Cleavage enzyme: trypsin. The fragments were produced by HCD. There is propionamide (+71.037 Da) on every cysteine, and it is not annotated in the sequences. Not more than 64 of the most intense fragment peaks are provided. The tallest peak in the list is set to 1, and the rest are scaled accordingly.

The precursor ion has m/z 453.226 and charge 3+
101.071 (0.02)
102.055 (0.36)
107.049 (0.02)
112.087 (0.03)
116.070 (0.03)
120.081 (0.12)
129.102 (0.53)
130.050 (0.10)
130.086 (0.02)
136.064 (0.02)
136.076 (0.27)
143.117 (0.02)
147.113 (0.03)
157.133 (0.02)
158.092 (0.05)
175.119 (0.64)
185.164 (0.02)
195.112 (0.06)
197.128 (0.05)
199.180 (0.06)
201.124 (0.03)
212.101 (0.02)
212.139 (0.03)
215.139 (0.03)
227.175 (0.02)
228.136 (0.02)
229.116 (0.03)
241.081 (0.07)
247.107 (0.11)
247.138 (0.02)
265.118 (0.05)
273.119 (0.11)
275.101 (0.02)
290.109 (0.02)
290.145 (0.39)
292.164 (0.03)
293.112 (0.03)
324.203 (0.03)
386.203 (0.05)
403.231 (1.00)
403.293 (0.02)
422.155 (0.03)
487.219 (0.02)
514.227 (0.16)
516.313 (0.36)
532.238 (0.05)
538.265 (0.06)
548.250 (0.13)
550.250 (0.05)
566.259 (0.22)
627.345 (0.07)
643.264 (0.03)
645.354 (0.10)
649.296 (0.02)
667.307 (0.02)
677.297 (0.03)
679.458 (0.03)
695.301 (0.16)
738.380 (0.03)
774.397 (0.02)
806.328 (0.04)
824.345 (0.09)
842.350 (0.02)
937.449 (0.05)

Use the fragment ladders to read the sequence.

Neutral mass 1356.656 Da (precursor m/z 453.226, 3+).

y ladder, starting at 19.018 for water plus a proton, read from the C-terminus:
y1 175.119: +156.101 = R
y2 290.145: +115.026 = D
y3 403.231: +113.086 = L/I
y4 516.313: +113.082 = L/I
y5 645.354: +129.041 = E
y6 774.397: +129.043 = E
From the last y ion to the intact peptide (MH+): 583.27 = an open gap

b series (read from the N-terminus; start 1.007, a proton):
b2 293.112: +292.105 = a gap, perhaps E + Y
b? 842.350: +549.238 = an open gap

b 293.112 plus y 774.397 differs from the neutral mass plus two protons by 291.16 = a gap, perhaps K + Y

Result: {292.105}{291.16}EELLDR, incomplete where a mass is shown. Each L may be isoleucine.

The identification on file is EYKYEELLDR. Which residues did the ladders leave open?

Gap 292.105 -> EY (292.106)
Gap 291.16 -> KY (291.158)
Its calculated mass is 1356.656 Da, and the precursor gives 1356.656.

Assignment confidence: very strong
Ion assignments: 102.055 a1; 112.087 Imm-R-17; 136.076 Imm-Y; 158.092 y1-17; 175.119 y1; 199.180 int. LL-28; 201.124 int. LD-28; 227.175 int. LL; 229.116 int. LD; 265.118 a2; 273.119 y2-17; 275.101 b2-18; 290.145 y2; 292.164 int. YK; 293.112 b2; 386.203 y3-17; 403.231 y3; 422.155 int. YEE; 516.313 y4; 550.250 int. KYEE; 566.259 b4-18; 627.345 y5-18; 645.354 y5; 695.301 b5-18; 774.397 y6; 824.345 b6-18; 842.350 b6